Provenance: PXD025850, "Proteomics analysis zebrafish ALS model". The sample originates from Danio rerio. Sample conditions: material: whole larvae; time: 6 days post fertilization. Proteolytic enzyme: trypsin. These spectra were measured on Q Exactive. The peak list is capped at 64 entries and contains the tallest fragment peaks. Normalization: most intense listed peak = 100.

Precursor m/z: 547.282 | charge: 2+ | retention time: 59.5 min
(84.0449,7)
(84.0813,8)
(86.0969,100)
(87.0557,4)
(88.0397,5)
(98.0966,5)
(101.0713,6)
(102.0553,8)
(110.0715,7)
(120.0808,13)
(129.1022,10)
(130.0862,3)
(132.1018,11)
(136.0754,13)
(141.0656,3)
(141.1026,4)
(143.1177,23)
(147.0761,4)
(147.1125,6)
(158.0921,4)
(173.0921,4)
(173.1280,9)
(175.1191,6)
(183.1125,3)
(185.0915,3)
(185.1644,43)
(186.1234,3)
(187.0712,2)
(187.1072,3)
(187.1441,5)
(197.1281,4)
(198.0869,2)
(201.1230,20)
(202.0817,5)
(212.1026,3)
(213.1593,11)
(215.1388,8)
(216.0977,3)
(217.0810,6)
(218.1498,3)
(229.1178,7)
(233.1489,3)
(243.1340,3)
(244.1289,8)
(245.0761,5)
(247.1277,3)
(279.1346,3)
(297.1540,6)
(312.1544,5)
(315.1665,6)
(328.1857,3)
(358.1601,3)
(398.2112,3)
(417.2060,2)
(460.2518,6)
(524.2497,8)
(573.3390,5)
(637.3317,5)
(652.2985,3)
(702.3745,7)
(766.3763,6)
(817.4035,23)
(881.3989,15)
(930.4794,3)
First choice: VLDELTM[+15.9949]TR
Confidence in the match: 99%
Modified residues: oxidation on M7
Formula: C45H80N12O17S
Theoretical neutral mass: 1092.5485 Da
Cleavages seen: 5 of 8
Observed mass: 1092.549 Da
Residues the ladder does not order: V1-L2, T6-T8
Marked peaks:
imm. E-H2O 84.0449
imm. L/I 86.0969
imm. D 88.0397
imm. E 102.0553
y1-NH3 158.0921
y1 175.1191
a2 185.1644
b2 213.1593
b3 328.1857
internal-LDE 358.1601
y4-CH4SO 460.2518
y4 524.2497
y5 637.3317
y6-CH4SO 702.3745
y6 766.3763
y7-CH4SO 817.4035
y7 881.3989